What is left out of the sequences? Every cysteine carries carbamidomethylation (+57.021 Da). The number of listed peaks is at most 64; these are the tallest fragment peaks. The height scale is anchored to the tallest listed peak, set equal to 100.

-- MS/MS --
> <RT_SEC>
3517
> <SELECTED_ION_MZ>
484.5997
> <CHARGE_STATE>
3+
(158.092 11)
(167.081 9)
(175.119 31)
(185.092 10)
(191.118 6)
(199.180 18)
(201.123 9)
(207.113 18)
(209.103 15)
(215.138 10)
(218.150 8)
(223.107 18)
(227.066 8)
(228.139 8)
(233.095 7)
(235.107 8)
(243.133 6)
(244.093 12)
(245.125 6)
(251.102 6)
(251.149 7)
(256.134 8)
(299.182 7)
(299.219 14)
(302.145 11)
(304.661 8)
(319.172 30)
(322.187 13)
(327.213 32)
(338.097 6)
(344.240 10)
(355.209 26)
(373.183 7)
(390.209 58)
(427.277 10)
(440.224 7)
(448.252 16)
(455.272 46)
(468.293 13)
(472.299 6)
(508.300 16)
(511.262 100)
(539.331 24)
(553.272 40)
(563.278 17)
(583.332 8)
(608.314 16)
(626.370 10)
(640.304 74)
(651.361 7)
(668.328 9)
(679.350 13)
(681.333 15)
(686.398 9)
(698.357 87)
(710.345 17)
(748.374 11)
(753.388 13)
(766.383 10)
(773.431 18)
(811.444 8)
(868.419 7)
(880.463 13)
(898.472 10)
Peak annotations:
- y2 +AK, 218.150
- y3 +H, 355.209
- y4 +I, 468.293
- y5 +A, 539.331
- y6 +F, 686.398
- y7 +S, 773.431
- b3 +AAR, 299.182
- b5 +PD, 511.262
- b5++, 256.134
- b6 +P, 608.314
- b6++, 304.661
- b7 +A, 679.350
- b8 +S, 766.383
- y2-NH3, 201.123
- b8-H2O, 748.374
- a7, 651.361
- int AIH, 322.187
- int ARPD, 440.224
Best candidate: AARPDPASFAIHAK
Certainty: fairly confident
Formula: C65H102N20O18; Precursor error: +6.3 ppm; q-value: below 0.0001; Protein's organism: Ruegeria pomeroyi; Precursor neutral mass: 1450.777 Da
Likely co-fragmented peptide: RGIQQDLSYAGSR (3+), giving y1 175.119, y3 319.172, b3 327.213, y4 390.209, b4 455.272, y5 553.272, b5 583.332, y6 640.304, b6 698.357, y7 753.388, b7 811.444, y8 868.419, b8 898.472

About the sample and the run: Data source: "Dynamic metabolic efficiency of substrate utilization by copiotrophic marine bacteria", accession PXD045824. Species in the dataset: Alteromonas macleodii and Ruegeria pomeroyi DSS-3. The sample: strain: DSS-3; material: cells; medium: acetate. Protein cleavage by trypsin. Source instrument: Orbitrap Fusion.